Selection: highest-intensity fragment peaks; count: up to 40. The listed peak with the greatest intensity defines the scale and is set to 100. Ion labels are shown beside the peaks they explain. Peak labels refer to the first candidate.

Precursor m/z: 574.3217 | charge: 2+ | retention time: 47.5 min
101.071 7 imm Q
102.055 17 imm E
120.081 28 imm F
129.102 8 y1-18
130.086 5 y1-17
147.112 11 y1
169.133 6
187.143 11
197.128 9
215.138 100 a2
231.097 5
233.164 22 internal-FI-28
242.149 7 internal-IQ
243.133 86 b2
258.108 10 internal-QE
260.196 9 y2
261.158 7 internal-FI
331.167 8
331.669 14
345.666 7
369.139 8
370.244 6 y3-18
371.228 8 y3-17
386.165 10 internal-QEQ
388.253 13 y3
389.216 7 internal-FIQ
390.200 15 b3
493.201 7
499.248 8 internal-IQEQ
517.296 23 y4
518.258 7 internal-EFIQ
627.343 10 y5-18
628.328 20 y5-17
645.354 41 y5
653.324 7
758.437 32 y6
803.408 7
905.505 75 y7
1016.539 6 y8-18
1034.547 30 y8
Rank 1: IEFIQEQLK - 0.99
PTMs: none
Molecular formula: C53H86N12O16
Neutral mass: 1146.629 Da

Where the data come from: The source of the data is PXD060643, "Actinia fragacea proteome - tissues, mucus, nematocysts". Taxon: Actinia fragacea. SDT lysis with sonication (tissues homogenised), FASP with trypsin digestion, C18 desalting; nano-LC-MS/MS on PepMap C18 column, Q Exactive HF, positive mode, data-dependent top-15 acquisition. Protein cleavage by trypsin. Instrument: Q Exactive HF.